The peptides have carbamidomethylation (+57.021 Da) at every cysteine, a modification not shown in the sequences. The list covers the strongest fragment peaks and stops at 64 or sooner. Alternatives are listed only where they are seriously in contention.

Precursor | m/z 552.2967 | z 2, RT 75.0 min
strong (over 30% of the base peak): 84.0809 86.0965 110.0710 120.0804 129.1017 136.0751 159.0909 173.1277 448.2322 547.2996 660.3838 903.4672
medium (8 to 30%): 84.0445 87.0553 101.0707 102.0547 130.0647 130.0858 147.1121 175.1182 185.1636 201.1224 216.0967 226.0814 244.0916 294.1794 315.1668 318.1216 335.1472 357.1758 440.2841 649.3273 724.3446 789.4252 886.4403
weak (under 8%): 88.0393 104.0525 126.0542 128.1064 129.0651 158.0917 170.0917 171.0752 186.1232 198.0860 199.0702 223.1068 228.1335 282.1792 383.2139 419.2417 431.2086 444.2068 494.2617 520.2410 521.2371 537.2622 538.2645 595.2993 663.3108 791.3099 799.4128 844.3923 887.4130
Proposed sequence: SLNELVICR
Posterior probability: 0.99
Modifications: only the fixed ones | Theoretical neutral mass: 1102.5805 Da | Explained intensity: 59% | Backbone bonds with an ion: 7 of 8 | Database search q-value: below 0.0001 | Source protein: REL (MEDL_2397, A0A8S3PVQ6) | Residues the ladder does not order: S1-L2
Marked peaks:
- 84.0445: E-H2O immonium
- 86.0965: L/I immonium
- 87.0553: N immonium
- 102.0547: E immonium
- 158.0917: y1-NH3+
- 173.1277: a2+
- 175.1182: y1+
- 201.1224: b2+
- 216.0967: int. NE-CO
- 226.0814: int. NE-H2O
- 228.1335: int. LN
- 244.0916: int. NE
- 315.1668: b3+
- 318.1216: y2-NH3+
- 335.1472: y2+
- 357.1758: int. LNE
- 431.2086: y3-NH3+
- 444.2068: b4+
- 448.2322: y3+
- 547.2996: y4+
- 660.3838: y5+
- 789.4252: y6+
- 886.4403: y7-NH3+
- 903.4672: y7+

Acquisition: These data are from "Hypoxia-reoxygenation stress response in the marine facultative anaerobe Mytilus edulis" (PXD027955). The sample was taken from Mytilus edulis. enzyme=trypsin. The spectra were recorded on Q Exactive.